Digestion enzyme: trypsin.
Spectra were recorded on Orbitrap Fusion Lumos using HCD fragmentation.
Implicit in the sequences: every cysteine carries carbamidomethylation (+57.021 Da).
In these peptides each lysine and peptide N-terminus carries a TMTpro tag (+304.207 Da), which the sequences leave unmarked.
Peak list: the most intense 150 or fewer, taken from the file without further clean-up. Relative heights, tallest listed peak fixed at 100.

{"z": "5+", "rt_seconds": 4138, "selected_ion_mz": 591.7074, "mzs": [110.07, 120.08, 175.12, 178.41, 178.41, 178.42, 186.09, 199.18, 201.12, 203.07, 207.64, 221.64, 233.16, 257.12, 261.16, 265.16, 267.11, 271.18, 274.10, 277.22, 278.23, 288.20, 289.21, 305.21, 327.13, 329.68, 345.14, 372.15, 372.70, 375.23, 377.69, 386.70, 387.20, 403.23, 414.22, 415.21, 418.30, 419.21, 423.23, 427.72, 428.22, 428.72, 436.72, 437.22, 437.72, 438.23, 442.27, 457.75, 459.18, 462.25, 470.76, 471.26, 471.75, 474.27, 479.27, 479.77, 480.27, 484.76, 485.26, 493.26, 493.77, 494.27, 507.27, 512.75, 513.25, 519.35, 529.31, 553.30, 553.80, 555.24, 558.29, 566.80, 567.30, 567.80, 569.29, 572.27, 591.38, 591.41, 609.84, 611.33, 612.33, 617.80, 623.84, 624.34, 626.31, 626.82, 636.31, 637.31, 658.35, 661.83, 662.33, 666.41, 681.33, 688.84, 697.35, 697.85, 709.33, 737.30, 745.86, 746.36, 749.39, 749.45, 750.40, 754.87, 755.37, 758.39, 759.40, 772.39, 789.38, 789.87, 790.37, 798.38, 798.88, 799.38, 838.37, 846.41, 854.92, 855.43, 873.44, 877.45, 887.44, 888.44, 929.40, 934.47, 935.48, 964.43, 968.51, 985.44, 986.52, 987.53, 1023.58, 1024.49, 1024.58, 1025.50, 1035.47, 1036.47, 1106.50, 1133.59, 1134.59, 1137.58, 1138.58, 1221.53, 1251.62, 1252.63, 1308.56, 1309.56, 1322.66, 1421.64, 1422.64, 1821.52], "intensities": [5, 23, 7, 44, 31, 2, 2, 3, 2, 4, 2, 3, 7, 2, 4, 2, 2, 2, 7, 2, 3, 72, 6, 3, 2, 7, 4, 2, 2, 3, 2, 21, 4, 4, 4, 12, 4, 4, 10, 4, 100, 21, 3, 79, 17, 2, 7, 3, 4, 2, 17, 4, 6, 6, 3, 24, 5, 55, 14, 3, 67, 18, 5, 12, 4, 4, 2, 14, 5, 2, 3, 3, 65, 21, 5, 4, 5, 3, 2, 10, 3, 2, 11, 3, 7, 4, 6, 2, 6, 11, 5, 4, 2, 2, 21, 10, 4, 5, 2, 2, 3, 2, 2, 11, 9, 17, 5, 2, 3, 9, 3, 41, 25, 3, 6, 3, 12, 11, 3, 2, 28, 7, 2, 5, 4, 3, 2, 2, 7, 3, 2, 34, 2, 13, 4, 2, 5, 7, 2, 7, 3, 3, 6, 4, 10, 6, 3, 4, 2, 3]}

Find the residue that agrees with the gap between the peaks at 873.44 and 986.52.
The two peaks differ by 113.08; this matches leucine or isoleucine (L/I), residue mass 113.08.

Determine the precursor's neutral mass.
2953.501 Da, from (m/z − 1.00728) × 5.

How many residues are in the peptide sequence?
Number of residues: 23.

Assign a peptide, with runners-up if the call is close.
HSENTLFIISDAANLHEFHADLR (confident)

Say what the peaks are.
428.22	b5-H2O 2+
437.22	b5 2+
288.20	y2
493.77	b6 2+
567.30	b7 2+
484.76	b6-H2O 2+
798.38	y14 2+
1024.49	y8
887.44	y7
798.88	y14 2+ iso1
120.08	imm F
428.72	b5-H2O 2+ iso1
567.80	b7 2+ iso1
386.70	b4 2+
697.35	y12 2+
494.27	b6 2+ iso1
437.72	b5 2+ iso1
758.39	y6
485.26	b6-H2O 2+ iso1
1025.50	y8 iso1
854.92	y15 2+
512.75	y8 2+
623.84	b8 2+
661.83	y11 2+
754.87	y13 2+
855.43	y15 2+ iso1
611.33	y5
697.85	y12 2+ iso1
755.37	y13 2+ iso1
789.87	y14-NH3 2+
626.31	y10 2+
233.16	internal-LF-CO
274.10	internal-SDA
1137.58	y9
888.44	y7 iso1
986.52	b6
329.68	b3 2+
1133.59	b7
442.27	b1
175.12	y1
1251.62	y10
658.35	b3
474.27	y4
289.21	y2 iso1
110.07	imm H
662.33	y11 2+ iso1
759.40	y6 iso1
569.29	y9 2+
513.25	y8 2+ iso1
387.20	b4 2+ iso1
345.14	internal-ENT
261.16	internal-LF
403.23	y3
203.07	internal-SD
1252.63	y10 iso1
626.82	y10 2+ iso1
305.21	whole tag
790.37	y14-NH3 2+ iso1
558.29	b7-H2O 2+
789.38	y14-H2O 2+
1138.58	y9 iso1
1322.66	y11
624.34	b8 2+ iso1
799.38	y14 2+ iso2
612.33	y5 iso1
873.44	b5
846.41	y15-NH3 2+
987.53	b6 iso1
221.64	b1 2+
271.18	y2-NH3
372.15	internal-DAAN
529.31	b2
1134.59	b7 iso1
745.86	y13-H2O 2+
267.11	internal-HE
265.16	b2 2+
746.36	y13-H2O 2+ iso1
772.39	b4
327.13	internal-ENT-H2O
201.12	internal-IS
617.80	y10-NH3 2+
968.51	b6-H2O
377.69	b4-H2O 2+
688.84	y12-NH3 2+
186.09	internal-AN
257.12	internal-AAN
438.23	b5 2+ iso2

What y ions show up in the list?
y1, y2, y3, y4, y5, y6, y7, y8, y9, y10, y11, y12, y13, y14 and y15.

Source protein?
Nischarin (NISCH, Q9Y2I1), residues 786 to 808.

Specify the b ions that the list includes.
b1, b2, b3, b4, b5, b6, b7 and b8.